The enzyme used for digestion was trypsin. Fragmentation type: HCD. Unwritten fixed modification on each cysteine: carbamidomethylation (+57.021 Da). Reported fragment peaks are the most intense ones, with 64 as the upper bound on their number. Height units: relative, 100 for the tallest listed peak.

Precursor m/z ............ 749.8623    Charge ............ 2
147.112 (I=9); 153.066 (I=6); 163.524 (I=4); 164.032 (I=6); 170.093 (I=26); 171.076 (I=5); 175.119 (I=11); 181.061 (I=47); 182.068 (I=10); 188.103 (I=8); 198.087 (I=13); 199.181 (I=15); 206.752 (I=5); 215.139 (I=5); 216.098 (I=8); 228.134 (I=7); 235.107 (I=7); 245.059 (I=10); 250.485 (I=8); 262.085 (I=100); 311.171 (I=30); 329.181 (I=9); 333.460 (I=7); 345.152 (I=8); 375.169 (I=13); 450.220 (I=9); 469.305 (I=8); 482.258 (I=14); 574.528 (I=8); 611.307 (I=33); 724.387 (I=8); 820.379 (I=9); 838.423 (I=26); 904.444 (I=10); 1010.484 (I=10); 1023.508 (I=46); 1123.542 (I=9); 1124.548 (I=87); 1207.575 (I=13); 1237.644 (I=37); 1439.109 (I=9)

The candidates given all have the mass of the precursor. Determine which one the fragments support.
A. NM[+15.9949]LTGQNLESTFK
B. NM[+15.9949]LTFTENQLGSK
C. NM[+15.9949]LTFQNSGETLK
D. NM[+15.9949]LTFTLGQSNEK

A; NM[+15.9949]LTGQNLESTFK. Ion types: b and y; matched: 10 for A, 6 for B, 6 for C and 6 for D.

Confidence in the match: 99%
Labelled peaks: y1 (147.112), b2-CH4SO (198.087), internal LT (215.139), internal NL (228.134), b2-NH3 (245.059), b2 (262.085), b3-CH4SO (311.171), b3 (375.169), y4 (482.258), y5 (611.307), y6 (724.387), y7 (838.423), y9 (1023.508), y10 (1124.548), y11 (1237.644)